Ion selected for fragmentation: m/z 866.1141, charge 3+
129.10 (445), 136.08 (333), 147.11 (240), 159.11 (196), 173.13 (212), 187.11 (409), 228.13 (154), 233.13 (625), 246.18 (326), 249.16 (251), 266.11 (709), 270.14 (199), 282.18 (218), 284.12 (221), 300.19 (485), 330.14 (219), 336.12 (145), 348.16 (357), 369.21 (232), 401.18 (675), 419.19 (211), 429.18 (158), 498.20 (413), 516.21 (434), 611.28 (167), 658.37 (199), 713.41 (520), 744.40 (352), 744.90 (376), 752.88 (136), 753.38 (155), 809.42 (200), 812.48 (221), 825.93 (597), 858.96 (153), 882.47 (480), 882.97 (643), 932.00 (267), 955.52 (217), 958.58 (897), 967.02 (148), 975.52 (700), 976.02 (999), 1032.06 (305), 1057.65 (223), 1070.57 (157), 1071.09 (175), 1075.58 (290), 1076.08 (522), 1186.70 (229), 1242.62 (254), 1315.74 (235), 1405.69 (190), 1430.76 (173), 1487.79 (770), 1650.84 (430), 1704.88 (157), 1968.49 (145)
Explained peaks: 147.11 [y1] | 246.18 [y2] | 958.58 [y8] | 1057.65 [y9] | 1186.70 [y10] | 1315.74 [y11] | 658.37 [y11 2+] | 1430.76 [y12] | 1487.79 [y13] | 744.40 [y13 2+] | 1650.84 [y14] | 825.93 [y14 2+] | 882.47 [y15 2+] | 932.00 [y16 2+] | 975.52 [y17 2+] | 1032.06 [y18 2+] | 1075.58 [y19 2+] | 284.12 [b3] | 129.10 [y1-H2O] | 266.11 [b3-H2O] | 429.18 [b4-H2O] | 516.21 [b5-H2O] | 159.11 [int. SV-CO] | 187.11 [int. SV] | 282.18 [int. ISV-H2O] | 300.19 [int. ISV] | 330.14 [int. PYS-H2O] | 336.12 [int. YGD] | 348.16 [int. PYS] | 713.41 [int. PRSPFK] | 136.08 [Imm-Y] | 744.90 [y13 2+ isotope] | 882.97 [y15 2+ isotope] | 976.02 [y17 2+ isotope] | 1076.08 [y19 2+ isotope]
Assignment: EGPYSISVLYGDEEVPRSPFKVK
Reliability: 0.99
Modifications: none
Share of listed intensity explained: 72%
Backbone bonds with an ion: 15 of 22
Source protein: Filamin-A (FLNA, P21333)
Location: 1516-1538
Protein's organism: Homo sapiens
Observed mass: 2595.320 Da
Residues whose order the peaks leave open: E1-P3, P16-K21

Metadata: The biological source of the sample is Homo sapiens. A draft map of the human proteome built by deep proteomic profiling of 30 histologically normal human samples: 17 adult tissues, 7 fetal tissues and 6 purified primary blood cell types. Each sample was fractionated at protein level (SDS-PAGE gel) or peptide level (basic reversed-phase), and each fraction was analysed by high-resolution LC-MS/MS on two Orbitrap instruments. Experimental condition: clinical group: histologically normal; time: fetal; material: ovary; extract: basic reversed-phase peptide fractionation; method: basic reversed-phase fractionation, LTQ Orbitrap Elite; fraction: 19. The digestion used trypsin. The experiment used HCD for fragmentation.